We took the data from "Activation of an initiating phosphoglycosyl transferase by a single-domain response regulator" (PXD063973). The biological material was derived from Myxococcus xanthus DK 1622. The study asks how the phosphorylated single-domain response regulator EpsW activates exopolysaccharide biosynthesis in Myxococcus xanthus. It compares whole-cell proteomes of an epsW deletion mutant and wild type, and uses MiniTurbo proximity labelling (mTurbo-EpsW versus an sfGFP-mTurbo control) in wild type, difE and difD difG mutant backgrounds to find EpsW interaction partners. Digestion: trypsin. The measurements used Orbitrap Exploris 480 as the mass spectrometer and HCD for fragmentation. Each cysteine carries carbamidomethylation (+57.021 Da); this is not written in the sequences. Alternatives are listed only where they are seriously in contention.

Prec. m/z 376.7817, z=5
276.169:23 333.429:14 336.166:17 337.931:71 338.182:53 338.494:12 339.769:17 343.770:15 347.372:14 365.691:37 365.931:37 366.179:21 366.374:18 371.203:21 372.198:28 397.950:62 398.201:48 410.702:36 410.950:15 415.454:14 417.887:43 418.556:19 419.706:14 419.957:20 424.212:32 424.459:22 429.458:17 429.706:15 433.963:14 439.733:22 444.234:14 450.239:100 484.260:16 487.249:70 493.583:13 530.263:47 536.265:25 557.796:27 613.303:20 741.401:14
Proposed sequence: EGSEEPHHVHKEAHTR 99%
Mods: none | Molecular formula: C78H118N28O27 | Theoretical neutral mass: 1878.8721 Da | Precursor error: -0.0 ppm | Share of listed intensity explained: 30% | Protein: NADH-quinone oxidoreductase subunit I (nuoI, Q1D8T0) | Location: 192-207 | Organism: Myxococcus xanthus | Order taken from the database: E1-S3, H8-V9, A13-H14, T15-R16
Matched peaks: 450.24 y11^3 | 417.89 y10^3 | 372.20 y9^3 | 557.80 y9^2 | 536.27 y13^3 | 276.17 y2 | 439.73 y7^2 | 371.20 y6^2 | 613.30 y5 | 484.26 y4 | 741.40 y6